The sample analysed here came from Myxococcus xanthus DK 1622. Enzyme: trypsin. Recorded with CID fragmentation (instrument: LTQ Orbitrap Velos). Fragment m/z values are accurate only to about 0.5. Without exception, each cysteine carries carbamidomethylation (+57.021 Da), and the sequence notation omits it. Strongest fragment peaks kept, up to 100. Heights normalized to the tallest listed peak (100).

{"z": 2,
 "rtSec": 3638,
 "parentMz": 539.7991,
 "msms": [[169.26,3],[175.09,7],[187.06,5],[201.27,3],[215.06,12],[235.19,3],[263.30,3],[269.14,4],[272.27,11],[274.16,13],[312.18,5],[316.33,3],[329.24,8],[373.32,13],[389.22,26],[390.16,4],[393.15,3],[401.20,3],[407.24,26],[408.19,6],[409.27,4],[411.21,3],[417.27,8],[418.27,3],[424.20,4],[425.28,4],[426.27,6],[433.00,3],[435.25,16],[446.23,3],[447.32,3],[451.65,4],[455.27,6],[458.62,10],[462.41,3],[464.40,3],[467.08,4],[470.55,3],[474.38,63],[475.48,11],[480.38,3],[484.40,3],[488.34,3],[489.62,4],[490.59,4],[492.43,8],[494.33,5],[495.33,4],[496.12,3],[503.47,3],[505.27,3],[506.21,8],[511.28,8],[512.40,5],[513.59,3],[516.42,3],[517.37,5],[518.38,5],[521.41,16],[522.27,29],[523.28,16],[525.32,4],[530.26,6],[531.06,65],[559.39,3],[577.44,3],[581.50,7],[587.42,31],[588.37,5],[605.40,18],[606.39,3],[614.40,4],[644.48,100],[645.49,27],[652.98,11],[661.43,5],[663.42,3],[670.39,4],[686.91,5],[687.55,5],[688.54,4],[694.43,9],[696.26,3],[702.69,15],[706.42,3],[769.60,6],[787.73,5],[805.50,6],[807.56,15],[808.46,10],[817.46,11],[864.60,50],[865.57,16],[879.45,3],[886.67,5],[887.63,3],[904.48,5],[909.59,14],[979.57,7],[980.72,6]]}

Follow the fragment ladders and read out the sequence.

Since the precursor at m/z 539.7991 has charge 2+, its neutral mass is 1077.584 Da.

Here is the y series, read from the C-terminus and starting from water plus a proton (19.018):
y1 175.09: +156.07 = R
y2 274.16: +99.07 = V
y3 373.32: +99.16 = V
y4 474.38: +101.06 = T
y5 587.42: +113.04 = L/I
y6 644.48: +57.06 = G
y7 807.56: +163.08 = Y
y8 864.60: +57.04 = G
y9 979.57: +114.97 = D
Last y -> MH+ (whole peptide): 99.02 = V

b ions, from the N-terminus, starting at a proton (1.007):
b2 215.06: +214.05 = a mass that would fit D + V, or L/I + T
b3 272.27: +57.21 = G
b4 435.25: +162.98 = Y
b6 605.40: +170.15 = a mass that would fit A + V, or G + L/I
b7 706.42: +101.02 = T
b8 805.50: +99.08 = V
b9 904.48: +98.98 = V
MH+ less water exceeds the last b ion by 156.10, corresponding to R

The peptide in the match is VDGYGLTVVR, at 1077.582 Da by calculation. Caveat: nothing in these steps tells L from I.

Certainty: very strong
Identified fragments:
mz,ion
175.09,y1
215.06,b2
272.27,b3
274.16,y2
373.32,y3
407.24,a4
417.27,b4-H2O
435.25,b4
474.38,y4
475.48,y4 isotope
531.06,p-H2O^2+
587.42,y5
588.37,y5 isotope
605.40,b6
606.39,b6 isotope
644.48,y6
645.49,y6 isotope
706.42,b7
805.50,b8
807.56,y7
808.46,y7 isotope
864.60,y8
865.57,y8 isotope
904.48,b9
979.57,y9